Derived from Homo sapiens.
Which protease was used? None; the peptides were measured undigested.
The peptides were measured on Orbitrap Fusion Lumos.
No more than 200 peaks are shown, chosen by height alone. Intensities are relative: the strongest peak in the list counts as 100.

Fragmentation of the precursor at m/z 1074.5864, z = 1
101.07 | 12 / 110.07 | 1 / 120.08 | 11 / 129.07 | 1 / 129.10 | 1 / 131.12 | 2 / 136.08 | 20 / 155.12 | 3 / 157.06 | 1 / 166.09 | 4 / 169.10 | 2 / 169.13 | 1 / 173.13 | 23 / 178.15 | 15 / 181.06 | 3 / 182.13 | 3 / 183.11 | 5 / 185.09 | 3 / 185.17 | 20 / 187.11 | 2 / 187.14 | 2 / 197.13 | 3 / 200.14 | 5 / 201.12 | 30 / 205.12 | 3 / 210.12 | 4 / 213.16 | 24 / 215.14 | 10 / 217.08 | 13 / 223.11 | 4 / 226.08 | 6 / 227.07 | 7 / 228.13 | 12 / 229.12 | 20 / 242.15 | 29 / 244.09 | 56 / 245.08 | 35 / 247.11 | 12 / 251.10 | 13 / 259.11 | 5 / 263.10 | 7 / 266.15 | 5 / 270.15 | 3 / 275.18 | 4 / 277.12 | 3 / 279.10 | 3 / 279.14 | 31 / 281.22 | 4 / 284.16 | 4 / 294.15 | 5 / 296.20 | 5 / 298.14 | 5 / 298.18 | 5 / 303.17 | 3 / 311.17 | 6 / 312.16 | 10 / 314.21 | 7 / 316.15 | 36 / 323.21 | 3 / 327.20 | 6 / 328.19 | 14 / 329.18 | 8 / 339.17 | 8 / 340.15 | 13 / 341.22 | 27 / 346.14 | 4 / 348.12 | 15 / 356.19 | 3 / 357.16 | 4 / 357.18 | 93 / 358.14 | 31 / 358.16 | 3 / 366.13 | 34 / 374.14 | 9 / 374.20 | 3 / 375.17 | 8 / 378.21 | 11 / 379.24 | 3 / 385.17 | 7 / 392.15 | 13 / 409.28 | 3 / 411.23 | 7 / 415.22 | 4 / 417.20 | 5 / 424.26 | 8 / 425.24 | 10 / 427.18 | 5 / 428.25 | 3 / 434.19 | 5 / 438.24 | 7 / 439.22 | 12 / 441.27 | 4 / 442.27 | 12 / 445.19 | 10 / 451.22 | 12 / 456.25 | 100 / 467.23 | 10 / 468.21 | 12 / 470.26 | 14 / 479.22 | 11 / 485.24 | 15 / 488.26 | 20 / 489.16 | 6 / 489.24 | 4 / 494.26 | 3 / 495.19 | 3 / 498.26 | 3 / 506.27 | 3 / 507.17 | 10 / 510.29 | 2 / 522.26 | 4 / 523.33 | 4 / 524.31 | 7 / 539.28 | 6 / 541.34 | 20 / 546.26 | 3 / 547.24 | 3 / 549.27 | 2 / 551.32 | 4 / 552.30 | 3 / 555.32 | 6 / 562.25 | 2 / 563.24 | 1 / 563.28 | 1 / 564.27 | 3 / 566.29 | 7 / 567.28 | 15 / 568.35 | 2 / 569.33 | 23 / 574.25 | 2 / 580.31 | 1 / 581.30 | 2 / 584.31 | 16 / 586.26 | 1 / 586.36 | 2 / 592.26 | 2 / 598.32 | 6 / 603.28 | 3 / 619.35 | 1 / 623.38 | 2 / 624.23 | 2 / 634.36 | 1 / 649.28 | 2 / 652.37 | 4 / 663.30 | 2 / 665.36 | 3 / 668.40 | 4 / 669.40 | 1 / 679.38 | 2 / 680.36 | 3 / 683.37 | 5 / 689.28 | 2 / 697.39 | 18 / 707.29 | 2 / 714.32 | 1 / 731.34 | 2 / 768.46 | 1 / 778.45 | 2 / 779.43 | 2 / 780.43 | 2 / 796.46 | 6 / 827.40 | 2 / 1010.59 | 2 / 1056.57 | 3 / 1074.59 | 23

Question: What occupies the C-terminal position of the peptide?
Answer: Leucine or isoleucine, written L/I.

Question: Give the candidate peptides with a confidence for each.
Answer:
* VLQDIQVM[Oxidation]L	99%

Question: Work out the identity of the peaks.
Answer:
mz,ion
101.07,immonium Q
185.17,a2
213.16,b2
215.14,y2-CH4SO
279.14,y2
314.21,y3-CH4SO
341.22,b3
357.18,internal LQD
375.17,internal QVM[Oxidation]
378.21,y3
428.25,a4
438.24,b4-H2O
439.22,b4-NH3
442.27,y4-CH4SO
456.25,b4
470.26,internal LQDI
485.24,internal QDIQ
488.26,y4-H2O
489.24,y4-NH3
506.27,y4
541.34,a5
551.32,b5-H2O
552.30,b5-NH3
569.33,b5
619.35,y5
669.40,a6
679.38,b6-H2O
680.36,b6-NH3
697.39,b6
768.46,a7
778.45,b7-H2O
779.43,b7-NH3
780.43,b7-NH3+i
796.46,b7
1010.59,parent-CH4SO
1056.57,parent-H2O
1074.59,parent